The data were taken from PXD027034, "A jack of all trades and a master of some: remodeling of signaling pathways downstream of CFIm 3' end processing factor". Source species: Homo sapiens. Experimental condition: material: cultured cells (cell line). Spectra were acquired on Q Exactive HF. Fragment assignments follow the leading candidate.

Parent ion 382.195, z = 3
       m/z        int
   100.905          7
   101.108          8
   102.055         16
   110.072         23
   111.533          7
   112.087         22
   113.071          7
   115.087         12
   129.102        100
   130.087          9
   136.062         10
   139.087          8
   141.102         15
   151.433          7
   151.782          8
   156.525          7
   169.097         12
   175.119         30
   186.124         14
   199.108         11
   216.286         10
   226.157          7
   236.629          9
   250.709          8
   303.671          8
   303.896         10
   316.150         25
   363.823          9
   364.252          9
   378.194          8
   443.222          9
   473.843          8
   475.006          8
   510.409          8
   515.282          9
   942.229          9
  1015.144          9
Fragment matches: no assignments
Best match: no reliable match
Measured neutral mass: 1143.563 Da